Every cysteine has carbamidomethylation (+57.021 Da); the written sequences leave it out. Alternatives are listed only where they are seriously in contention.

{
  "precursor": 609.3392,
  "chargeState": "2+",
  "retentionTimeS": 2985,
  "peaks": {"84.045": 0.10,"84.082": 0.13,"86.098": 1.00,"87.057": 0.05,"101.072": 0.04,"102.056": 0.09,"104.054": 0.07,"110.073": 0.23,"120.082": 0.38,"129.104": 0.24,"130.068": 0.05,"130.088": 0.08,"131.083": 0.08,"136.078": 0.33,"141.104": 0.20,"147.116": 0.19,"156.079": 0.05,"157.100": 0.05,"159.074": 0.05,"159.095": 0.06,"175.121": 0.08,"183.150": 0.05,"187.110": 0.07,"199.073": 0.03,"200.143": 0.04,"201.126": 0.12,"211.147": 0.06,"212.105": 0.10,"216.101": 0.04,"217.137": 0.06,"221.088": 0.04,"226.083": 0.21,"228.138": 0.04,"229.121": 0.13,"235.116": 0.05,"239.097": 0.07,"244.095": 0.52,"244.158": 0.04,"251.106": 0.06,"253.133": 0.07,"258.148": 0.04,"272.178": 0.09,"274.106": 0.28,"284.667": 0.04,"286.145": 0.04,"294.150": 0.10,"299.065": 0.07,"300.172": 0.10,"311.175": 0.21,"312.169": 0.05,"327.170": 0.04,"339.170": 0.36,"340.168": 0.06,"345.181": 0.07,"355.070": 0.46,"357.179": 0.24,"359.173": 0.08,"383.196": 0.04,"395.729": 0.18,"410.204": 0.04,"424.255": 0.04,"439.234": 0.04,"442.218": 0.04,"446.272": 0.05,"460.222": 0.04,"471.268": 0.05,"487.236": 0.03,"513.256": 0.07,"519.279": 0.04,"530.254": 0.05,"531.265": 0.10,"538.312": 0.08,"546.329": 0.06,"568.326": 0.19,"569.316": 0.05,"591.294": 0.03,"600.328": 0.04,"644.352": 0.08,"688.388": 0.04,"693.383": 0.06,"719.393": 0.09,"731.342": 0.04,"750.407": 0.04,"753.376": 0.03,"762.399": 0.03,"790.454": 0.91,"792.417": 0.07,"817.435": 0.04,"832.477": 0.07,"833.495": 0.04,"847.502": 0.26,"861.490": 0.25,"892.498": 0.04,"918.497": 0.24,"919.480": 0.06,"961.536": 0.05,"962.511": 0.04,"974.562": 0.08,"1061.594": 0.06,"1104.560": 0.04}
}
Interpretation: ENLAPFNTALK
Probability correct: 0.99
Chemical formula: C55H88N14O17 | Mass error: +15.3 ppm | Cleavages seen: 5 of 10 | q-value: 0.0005 | Protein's organism: Homo sapiens | Measured neutral mass: 1216.664 Da
Explained peaks:
y1+: 147.116
y5+: 546.329
y7+: 790.454
y7++: 395.729
y8+: 861.490
y9+: 974.562
b2+: 244.095
b3+: 357.179
y1-H2O+: 129.104
y1-NH3+: 130.088
b2-H2O+: 226.083
b3-H2O+: 339.170
b4-H2O+: 410.204
a1+: 102.056
a2+: 216.101
p-H2O++: 600.328
int. PFN: 359.173
int. PFNT: 460.222
E-H2O immonium: 84.045
K-NH3 immonium: 84.082
L/I immonium: 86.098
N immonium: 87.057
F immonium: 120.082

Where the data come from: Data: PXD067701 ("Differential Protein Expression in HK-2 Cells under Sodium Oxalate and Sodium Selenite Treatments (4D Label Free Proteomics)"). organism=Homo sapiens. Recorded for this sample: strain: HK-2; material: cells; treatment: sodium oxalate. Proteins were digested with trypsin. The instrument in this experiment was Q Exactive; ions were fragmented by HCD.